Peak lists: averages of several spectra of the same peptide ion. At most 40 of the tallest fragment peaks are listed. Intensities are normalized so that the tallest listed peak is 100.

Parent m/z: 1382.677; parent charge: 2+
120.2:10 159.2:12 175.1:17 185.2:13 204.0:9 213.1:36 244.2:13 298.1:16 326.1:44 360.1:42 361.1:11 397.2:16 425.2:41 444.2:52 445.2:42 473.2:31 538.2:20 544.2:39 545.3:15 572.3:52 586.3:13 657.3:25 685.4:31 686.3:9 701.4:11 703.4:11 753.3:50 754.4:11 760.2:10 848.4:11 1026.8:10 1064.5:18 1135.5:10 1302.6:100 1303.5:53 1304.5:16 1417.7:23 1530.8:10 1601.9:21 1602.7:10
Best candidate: FPDIVIYTDVALDPYSSDGHDGIVR
Match confidence: secure
Mods: none | Chemical formula: C125H186N30O41 | Monoisotopic mass: 2763.3392 Da | Matched intensity: 64% | Bond coverage: 13 of 24 | Order not shown by the fragments: F1-D3, T8-D9, P14-D18, G19-D21, G22-V24
Fragment matches: 175.1 [y1 +R], 444.2 [y4 +GIV], 753.3 [y7 +GHD], 1302.6 [y12], 1417.7 [y13 +D], 1530.8 [y14 +L], 1601.9 [y15 +A], 360.1 [b3 +FPD], 473.2 [b4 +I], 572.3 [b5 +V], 685.4 [b6 +I], 848.4 [b7 +Y], 1064.5 [b9 +TD], 544.2 [a5], 657.3 [a6], 1135.5 [a10], 361.1 [b3 13C], 686.3 [b6 13C], 754.4 [y7 13C], 1303.5 [y12 13C], 1602.7 [y15 13C]

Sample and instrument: The sample was obtained from Zea mays. Dissociation method: HCD. Low-resolution MS/MS; allow 0.5 m/z on fragment masses.